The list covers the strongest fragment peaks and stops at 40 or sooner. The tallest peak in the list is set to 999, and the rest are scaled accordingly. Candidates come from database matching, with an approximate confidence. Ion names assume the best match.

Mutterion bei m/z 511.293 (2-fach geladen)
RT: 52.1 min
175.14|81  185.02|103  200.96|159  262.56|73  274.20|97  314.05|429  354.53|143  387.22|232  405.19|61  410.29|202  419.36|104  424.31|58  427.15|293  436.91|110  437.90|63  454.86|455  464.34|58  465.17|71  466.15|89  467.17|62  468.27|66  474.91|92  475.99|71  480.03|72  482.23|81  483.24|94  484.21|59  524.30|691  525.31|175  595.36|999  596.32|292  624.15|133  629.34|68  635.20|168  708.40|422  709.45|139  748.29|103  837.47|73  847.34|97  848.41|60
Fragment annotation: y1 at 175.14; b2 at 185.02; y4(2+) at 262.56; y2 at 274.20; b3 at 314.05; y3 at 387.22; y7(2+) at 419.36; b8(2+) at 424.31; b4 at 427.15; y8(2+) at 454.86; y4 at 524.30; y4 M+1 at 525.31; y5 at 595.36; y5 M+1 at 596.32; b6 at 635.20; y6 at 708.40; y6 M+1 at 709.45; b7 at 748.29; y7 at 837.47; b8 at 847.34; b8 M+1 at 848.41
Putative peptide: (+42.01)-AAELAHIVR, almost certain, 99%
Calculated monoisotopic mass: 1020.5716 Da | Cleavages seen: 8 of 8 | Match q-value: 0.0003 | Order not fixed by the main ion series: none

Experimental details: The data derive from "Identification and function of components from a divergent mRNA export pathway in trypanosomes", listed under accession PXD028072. Sample from Trypanosoma cruzi Dm28c. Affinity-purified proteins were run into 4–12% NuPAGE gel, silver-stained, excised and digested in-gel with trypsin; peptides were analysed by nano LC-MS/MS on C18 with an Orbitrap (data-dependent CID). Experimental condition: strain: Dm28c; treatment: pull-down bait TcSub2. Digestion protease: trypsin. Tandem mass spectra were obtained on LTQ Orbitrap XL ETD. The fragment scans are low resolution (about ±0.5 m/z).